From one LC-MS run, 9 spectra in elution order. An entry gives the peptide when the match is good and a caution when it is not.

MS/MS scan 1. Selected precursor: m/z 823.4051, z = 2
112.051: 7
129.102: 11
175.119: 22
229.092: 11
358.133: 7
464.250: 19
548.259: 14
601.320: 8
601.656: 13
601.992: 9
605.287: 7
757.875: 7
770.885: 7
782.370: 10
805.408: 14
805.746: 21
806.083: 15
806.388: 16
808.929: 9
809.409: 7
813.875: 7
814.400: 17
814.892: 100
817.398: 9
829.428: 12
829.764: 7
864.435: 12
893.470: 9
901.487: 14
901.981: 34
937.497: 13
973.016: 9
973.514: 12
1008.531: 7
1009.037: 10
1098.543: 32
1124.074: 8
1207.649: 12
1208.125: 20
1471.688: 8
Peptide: NYNRPHPGC[Propionamide]VVYR
Probability: 35%
Alternatives: nothing close
Fragment annotation: 175.119 y1, 548.259 b4, 605.287 b10^2, 757.875 y12-17^2, 782.370 b6, 814.400 parent-18^2, 814.892 parent-17^2, 864.435 y7, 1098.543 y9, 1471.688 b12

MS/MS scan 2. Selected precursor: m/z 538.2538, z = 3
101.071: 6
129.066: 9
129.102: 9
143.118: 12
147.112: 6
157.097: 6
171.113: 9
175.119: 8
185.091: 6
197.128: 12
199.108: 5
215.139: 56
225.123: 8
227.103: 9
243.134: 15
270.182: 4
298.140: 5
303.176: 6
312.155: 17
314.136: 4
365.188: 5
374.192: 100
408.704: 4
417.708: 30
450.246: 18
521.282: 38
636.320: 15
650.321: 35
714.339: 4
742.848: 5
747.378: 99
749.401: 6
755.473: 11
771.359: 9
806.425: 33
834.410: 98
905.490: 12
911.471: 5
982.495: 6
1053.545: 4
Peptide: AGGGADMAASKDACFIK
Probability: 90%
Alternatives: nothing close
Residues the ladder does not order: G4-M7, S10-I16
Fragment annotation: 101.071 a2, 129.066 b2, 129.102 y1-18, 147.112 y1, 714.339 y14^2, 742.848 y15^2, 771.359 y16^2, 806.425 y7-18, 911.471 y8, 982.495 y9, 1053.545 y10

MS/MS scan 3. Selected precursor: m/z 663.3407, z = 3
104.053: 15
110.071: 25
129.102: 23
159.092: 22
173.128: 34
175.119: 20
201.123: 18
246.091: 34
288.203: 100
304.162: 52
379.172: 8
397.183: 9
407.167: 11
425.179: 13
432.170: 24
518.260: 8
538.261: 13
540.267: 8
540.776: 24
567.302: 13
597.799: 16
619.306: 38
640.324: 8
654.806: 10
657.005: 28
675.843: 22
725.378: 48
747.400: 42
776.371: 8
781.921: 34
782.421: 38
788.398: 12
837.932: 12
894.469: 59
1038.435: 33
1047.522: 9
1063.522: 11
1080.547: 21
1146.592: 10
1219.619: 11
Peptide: ESAHLVASLPPFRYDER as its M+1 isotope
Probability: 90%
Alternatives: nothing close
Residues the ladder does not order: E1-A3, S8-L9, P10-D15
Fragment annotation: 110.071 imm(H), 175.119 y1, 304.162 y2, 397.183 a4, 407.167 b4-18, 425.179 b4, 538.261 b5, 540.267 y8^2, 567.302 y14^3, 640.324 y10^2, 657.005 parent-18^3, 675.843 y11^2, 725.378 y12^2, 776.371 int. PPFRYD, 781.921 y13^2, 782.421 y13^2 M+1

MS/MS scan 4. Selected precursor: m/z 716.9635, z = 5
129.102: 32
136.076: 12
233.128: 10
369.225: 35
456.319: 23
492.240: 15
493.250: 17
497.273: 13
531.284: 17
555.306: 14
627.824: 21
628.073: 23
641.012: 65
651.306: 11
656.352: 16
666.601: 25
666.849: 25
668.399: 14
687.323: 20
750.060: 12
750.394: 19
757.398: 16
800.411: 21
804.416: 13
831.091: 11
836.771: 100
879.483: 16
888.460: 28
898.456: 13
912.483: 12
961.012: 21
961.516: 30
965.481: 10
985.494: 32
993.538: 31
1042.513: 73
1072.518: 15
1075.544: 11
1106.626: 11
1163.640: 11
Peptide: MNRDAVLNSAPYVAEFARVEGLDAHNHSIQVR as its M+1 isotope
Probability: 25%
Alternatives: MDRNAVLNSAPYVAEFARVEGLDAHNHSIQVR as its M+1 isotope (25%); MDRNAVLNSAPYVAEFARVEGLDAHN[Deamidated]HSIQVR (5%)
Fragment annotation under the best match: 136.076 imm(Y), 492.240 b9-18^2, 531.284 y9^2, 687.323 b6, 750.060 y20^3, 750.394 y20^3 M+1, 800.411 b7, 804.416 y21^3, 836.771 y22^3, 1072.518 b10

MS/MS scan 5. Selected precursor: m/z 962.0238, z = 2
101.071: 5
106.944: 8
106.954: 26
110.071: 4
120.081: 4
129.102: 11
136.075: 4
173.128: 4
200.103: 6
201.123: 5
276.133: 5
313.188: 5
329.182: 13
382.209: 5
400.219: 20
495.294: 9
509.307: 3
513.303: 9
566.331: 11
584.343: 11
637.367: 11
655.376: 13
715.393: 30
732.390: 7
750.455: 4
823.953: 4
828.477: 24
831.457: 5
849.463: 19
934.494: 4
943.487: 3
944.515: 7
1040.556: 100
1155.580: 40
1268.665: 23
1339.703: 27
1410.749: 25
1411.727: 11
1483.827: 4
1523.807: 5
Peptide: TVQALAALDPDIPVC[Propionamide]VAR
Probability: 70%
Alternatives: nothing close
Fragment annotation: 101.071 imm(Q), 173.128 a2, 200.103 int. QA, 201.123 b2, 313.188 int. QAL, 329.182 b3, 382.209 b4-18, 400.219 b4, 495.294 b5-18, 513.303 b5, 566.331 b6-18, 584.343 b6, 637.367 b7-18, 655.376 b7, 715.393 y6, 750.455 b8-18, 828.477 y7, 1040.556 y9, 1155.580 y10, 1268.665 y11, 1339.703 y12, 1410.749 y13

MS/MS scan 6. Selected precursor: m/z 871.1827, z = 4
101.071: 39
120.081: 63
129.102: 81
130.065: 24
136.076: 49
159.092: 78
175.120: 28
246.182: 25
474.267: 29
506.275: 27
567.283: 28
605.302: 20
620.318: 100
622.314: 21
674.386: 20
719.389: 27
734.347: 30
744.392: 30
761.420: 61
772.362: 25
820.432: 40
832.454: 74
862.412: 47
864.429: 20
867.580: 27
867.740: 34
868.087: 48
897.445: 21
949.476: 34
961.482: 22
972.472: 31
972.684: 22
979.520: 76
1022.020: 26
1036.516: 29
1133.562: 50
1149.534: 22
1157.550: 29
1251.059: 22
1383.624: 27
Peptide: KFDEYQKLIEENAGQFSDNGWFASTVAEVR as its M+3 isotope
Probability: 65%
Alternatives: KFDEYQKLIEENAGQFSDN[Deamidated]GWFASTVAEVR as its M+2 isotope (25%)
Deamidation and a 13C precursor both add about 1 Da.
Fragment annotation under the best match: 101.071 imm(Q), 120.081 imm(F), 136.076 imm(Y), 159.092 imm(W), 175.120 y1, 474.267 y4, 674.386 y6, 744.392 y7-17, 761.420 y7, 832.454 y8, 897.445 b15^2, 979.520 y9, 1157.550 b20^2

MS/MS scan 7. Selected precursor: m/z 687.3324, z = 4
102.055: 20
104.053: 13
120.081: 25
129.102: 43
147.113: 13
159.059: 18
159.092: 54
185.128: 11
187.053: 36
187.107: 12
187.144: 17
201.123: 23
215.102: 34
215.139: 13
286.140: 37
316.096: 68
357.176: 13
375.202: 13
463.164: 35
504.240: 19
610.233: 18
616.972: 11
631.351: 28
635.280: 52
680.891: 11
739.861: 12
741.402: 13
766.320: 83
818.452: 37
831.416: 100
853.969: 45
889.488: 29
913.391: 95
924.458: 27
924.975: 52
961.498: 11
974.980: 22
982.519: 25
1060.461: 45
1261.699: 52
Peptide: unassigned

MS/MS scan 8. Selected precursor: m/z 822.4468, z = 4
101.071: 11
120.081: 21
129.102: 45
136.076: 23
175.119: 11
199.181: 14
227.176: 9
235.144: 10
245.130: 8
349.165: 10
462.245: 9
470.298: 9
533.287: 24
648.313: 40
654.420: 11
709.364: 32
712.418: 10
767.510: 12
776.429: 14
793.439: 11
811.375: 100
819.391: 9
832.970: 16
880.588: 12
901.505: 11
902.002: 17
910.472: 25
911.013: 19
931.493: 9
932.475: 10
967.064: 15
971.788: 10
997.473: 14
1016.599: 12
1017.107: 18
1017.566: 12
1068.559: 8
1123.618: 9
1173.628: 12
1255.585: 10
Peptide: DLKIALLLGGPGAEREVSLVSGNSVYDALC[Propionamide]R
Probability: 40%
Alternatives: nothing close
Fragment annotation: 136.076 imm(Y), 175.119 y1, 199.181 int. LL-28, 227.176 int. LL, 349.165 y2, 462.245 y3, 470.298 b4, 533.287 y4, 648.313 y5, 654.420 b6, 767.510 b7, 811.375 y6, 880.588 b8, 901.505 b18-18^2, 902.002 b18-17^2, 967.064 b19^2, 997.473 y8, 1016.599 b20^2, 1017.107 b20^2 M+1, 1255.585 y11

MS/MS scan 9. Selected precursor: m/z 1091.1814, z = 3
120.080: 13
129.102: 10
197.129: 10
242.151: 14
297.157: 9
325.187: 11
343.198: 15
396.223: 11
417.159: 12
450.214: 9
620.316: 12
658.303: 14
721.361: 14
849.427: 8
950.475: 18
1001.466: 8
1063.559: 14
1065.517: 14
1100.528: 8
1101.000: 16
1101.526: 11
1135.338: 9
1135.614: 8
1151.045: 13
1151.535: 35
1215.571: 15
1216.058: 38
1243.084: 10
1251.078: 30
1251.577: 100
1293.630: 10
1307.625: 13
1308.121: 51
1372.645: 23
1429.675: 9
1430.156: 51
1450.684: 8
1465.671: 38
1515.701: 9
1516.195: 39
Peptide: AAVTADEIAETAQFFSFGTNDLTQTGLGMSR with a sodium ion in place of a proton (+21.982 Da) (unlocalised)
Probability: 40%
Alternatives: nothing close
Fragment annotation: 120.080 imm(F), 242.151 b3, 325.187 b4-18, 343.198 b4, 396.223 b5-18, 450.214 y4, 620.316 y6, 658.303 b7, 721.361 y7, 849.427 y8, 950.475 y9, 1063.559 y10, 1100.528 y20^2, 1151.045 y21^2, 1215.571 y22^2, 1251.078 y23^2, 1307.625 y24^2, 1429.675 y26^2, 1515.701 y28^2

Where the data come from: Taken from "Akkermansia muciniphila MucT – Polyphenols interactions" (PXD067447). The analysed material came from Akkermansia muciniphila ATCC BAA-835. Proteolysis was carried out with trypsin. Data were collected with HCD fragmentation on Orbitrap Exploris 480.